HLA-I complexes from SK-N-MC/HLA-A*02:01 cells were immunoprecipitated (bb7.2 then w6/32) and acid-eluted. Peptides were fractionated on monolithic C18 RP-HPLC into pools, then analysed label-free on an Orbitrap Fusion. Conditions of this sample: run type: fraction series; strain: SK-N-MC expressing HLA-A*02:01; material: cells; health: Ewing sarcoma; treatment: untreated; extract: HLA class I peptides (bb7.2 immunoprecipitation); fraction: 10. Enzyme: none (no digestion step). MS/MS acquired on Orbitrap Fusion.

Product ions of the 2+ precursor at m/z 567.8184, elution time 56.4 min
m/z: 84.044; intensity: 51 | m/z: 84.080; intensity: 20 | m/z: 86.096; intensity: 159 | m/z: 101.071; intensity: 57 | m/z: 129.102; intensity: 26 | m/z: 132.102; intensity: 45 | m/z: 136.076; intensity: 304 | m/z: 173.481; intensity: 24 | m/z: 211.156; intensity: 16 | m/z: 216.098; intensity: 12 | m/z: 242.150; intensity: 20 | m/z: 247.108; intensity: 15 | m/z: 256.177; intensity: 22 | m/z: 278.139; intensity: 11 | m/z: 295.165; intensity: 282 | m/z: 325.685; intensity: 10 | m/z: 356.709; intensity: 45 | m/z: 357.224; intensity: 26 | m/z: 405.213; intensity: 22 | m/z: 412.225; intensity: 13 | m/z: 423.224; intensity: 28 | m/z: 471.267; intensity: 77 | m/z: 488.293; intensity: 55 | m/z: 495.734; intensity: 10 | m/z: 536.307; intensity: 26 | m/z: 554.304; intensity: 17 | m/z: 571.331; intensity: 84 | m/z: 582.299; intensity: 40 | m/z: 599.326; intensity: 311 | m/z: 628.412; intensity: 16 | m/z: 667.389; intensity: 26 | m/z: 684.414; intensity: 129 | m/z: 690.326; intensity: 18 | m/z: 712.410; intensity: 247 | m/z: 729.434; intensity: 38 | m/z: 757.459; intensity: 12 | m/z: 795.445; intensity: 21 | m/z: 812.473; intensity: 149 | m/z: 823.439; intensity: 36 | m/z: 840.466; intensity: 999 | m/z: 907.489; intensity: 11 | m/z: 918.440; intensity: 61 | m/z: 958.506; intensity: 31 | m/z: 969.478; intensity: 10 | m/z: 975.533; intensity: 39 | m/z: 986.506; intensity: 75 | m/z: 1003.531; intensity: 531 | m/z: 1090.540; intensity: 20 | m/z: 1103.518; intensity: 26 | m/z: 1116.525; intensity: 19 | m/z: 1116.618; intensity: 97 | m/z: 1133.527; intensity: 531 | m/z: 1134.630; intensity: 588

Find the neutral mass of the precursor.
It is 1133.622 Da, since (m/z − 1.00728) × 2 gives that value.

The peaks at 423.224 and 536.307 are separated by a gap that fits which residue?
Gap of 113.083 observed, consistent with residue mass 113.084 for leucine or isoleucine (L/I).

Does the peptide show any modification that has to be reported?
Negative.

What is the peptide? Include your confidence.
1) RVTNQLQYL [very high]

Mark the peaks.
- 84.044: immonium Q-NH3
- 86.096: immonium L/I
- 101.071: immonium Q
- 132.102: y1
- 136.076: immonium Y
- 216.098: int TN
- 242.150: int QL
- 256.177: b2
- 295.165: y2
- 356.709: b6++
- 357.224: b3
- 405.213: y3-H2O
- 412.225: b7-NH3++
- 423.224: y3
- 471.267: b4
- 536.307: y4
- 571.331: a5
- 582.299: b5-NH3
- 599.326: b5
- 684.414: a6
- 712.410: b6
- 812.473: a7
- 823.439: b7-NH3
- 840.466: b7
- 975.533: a8
- 986.506: b8-NH3
- 1003.531: b8
- 1134.630: precursor

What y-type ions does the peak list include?
y1, y2, y3 and y4.